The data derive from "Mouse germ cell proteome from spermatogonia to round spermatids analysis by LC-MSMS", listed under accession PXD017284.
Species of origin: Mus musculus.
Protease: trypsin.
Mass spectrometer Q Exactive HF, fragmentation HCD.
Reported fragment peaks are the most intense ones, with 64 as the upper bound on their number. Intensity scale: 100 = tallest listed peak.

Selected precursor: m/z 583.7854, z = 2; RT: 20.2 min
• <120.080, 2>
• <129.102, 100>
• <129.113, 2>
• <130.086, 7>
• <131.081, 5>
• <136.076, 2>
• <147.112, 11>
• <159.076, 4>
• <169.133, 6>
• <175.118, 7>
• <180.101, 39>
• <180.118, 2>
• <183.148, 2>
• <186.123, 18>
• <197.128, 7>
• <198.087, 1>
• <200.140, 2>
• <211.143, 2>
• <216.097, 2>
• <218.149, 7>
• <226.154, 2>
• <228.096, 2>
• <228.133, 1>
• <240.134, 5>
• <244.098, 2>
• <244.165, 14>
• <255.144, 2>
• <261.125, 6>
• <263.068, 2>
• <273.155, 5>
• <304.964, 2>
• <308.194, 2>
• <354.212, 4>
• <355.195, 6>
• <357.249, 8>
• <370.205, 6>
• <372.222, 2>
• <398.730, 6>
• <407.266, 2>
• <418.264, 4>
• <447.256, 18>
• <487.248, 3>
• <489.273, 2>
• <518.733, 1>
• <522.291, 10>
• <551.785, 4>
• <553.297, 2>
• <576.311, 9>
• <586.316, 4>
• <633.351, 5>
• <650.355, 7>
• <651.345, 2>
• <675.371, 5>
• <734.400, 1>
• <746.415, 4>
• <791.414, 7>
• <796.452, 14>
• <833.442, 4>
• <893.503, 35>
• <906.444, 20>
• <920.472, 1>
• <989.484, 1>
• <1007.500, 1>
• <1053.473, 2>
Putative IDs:
- LM[Oxidation]DGTSQSLAK (0.99)
Modified residues: oxidation on M2; Calculated monoisotopic mass: 1165.5649 Da; Precursor mass error: -7.4 ppm; Backbone bonds with an ion: 8 of 10; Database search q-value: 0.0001; From protein: Wings apart-like protein homolog (Wapl, Q65Z40); Taxon: Mus musculus; Observed mass: 1165.556 Da; Residues whose order the peaks leave open: S6-Q7, S8-L9
Labelled peaks: y1 (147.112); y2 (218.149); y4 (418.264); y6 (633.351); y7 (734.400); y8 (791.414); y9 (906.444); y10 (1053.473); b2 (261.125); y1-H2O (129.102); y1-NH3 (130.086); y2-H2O (200.140); y10-CH4SO (989.484); y10-NH3++ (518.733); b2-CH4SO (197.128); p-CH4SO++ (551.785)